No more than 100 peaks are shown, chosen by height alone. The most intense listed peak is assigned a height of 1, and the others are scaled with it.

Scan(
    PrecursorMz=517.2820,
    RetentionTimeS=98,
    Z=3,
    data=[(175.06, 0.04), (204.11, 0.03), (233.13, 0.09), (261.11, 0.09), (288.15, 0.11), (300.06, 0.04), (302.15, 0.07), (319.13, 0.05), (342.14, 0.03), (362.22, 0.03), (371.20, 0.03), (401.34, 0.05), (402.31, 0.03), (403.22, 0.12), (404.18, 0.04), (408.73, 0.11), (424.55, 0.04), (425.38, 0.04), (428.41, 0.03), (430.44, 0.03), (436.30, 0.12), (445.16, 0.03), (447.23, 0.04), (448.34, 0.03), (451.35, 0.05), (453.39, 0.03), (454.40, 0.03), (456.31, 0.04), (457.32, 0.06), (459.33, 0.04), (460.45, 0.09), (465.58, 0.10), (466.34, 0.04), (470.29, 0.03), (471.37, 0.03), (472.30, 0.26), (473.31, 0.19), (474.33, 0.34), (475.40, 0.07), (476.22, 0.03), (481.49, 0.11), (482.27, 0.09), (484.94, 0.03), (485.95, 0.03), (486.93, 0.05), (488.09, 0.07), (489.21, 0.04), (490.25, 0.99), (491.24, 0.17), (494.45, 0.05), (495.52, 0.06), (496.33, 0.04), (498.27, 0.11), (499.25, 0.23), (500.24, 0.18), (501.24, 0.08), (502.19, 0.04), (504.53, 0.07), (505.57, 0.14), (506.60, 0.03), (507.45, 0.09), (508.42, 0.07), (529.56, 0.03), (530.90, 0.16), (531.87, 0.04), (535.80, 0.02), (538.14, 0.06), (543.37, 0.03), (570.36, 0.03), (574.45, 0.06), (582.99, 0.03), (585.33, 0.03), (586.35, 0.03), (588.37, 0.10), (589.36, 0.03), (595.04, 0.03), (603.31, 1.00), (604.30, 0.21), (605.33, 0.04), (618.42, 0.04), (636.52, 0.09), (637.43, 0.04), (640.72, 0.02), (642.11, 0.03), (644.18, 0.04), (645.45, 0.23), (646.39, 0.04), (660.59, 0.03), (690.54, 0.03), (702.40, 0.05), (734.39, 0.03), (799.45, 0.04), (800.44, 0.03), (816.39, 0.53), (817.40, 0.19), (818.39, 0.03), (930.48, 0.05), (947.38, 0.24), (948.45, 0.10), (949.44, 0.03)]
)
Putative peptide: FITIINNMLSDIR
Match confidence: high
Modifications: none
Elemental formula: C69H116N18O20S
Calculated mass: 1548.8334 Da
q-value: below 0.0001
Observed mass: 1548.824 Da
Stretches of unproven order: F1-I2
What each peak is: 175.06 y1 | 288.15 y2 | 403.22 y3 | 490.25 y4 | 603.31 y5 | 734.39 y6 | 645.45 y11²⁺ | 261.11 b2 | 362.22 b3 | 588.37 b5 | 702.40 b6 | 816.39 b7 | 408.73 b7²⁺ | 947.38 b8 | 474.33 b8²⁺ | 530.90 b9²⁺ | 472.30 y4-H2O | 585.33 y5-H2O | 636.52 y11-H2O²⁺ | 570.36 b5-H2O | 233.13 a2 | 404.18 y3 isotope | 491.24 y4 isotope | 589.36 b5 isotope | 604.30 y5 isotope | 817.40 b7 isotope | 948.45 b8 isotope

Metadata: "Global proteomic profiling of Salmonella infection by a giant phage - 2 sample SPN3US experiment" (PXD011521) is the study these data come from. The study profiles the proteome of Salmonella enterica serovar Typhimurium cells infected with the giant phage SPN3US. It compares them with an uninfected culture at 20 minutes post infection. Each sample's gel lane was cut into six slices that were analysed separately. For digestion, trypsin was used. Acquisition instrument: LTQ Orbitrap Velos. Expect fragment mass errors of up to 0.5 m/z.